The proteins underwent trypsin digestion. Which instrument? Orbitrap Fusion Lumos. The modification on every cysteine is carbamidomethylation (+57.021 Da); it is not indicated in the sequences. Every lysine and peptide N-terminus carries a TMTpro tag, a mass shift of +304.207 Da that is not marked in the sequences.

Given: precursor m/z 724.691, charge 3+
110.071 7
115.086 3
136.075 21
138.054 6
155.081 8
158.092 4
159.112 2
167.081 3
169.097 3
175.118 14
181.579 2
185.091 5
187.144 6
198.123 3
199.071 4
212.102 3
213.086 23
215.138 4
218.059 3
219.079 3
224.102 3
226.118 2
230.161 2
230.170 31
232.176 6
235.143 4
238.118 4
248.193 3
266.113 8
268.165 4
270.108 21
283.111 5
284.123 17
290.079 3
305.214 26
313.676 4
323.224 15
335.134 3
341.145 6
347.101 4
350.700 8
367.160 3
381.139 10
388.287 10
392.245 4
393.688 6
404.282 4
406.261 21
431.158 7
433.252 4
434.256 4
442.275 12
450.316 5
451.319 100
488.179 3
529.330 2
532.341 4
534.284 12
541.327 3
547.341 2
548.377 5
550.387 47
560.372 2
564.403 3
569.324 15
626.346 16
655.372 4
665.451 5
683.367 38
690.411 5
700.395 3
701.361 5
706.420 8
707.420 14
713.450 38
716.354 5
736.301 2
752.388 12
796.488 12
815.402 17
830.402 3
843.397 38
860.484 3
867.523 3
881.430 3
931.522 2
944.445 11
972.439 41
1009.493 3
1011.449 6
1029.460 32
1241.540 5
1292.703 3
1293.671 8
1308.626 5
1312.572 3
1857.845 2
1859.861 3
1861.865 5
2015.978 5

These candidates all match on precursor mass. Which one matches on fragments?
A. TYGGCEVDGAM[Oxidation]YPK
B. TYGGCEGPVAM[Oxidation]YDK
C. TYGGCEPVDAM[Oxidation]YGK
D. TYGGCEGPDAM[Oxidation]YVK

D. The b and y ions that match come to 8 for A, 8 for B, 7 for C and 14 for D.

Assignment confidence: firm, 99%
Matched peaks: y1 (451.32), y2 (550.39), y3 (713.45), y4 (860.48), y5 (931.52), b1 (406.26), b2 (569.32), b3 (626.35), b4 (683.37), b5 (843.40), b6 (972.44), b7 (1029.46), b9 (1241.54), b10 (1312.57), y4-CH4SO (796.49), y5-CH4SO (867.52), b7-H2O (1011.45), a2 (541.33), a4 (655.37), a5 (815.40), a6 (944.45), int. GP (155.08), int. PD-CO (185.09), int. PD (213.09), int. GC (218.06), int. AM[Oxidation] (219.08), int. EGP-H2O (266.11), int. GPD (270.11), int. EGP (284.12), int. CE (290.08), int. GPDA (341.15), int. GCE (347.10), int. PDAM[Oxidation] (431.16), imm(Y) (136.08), tag ion (305.21)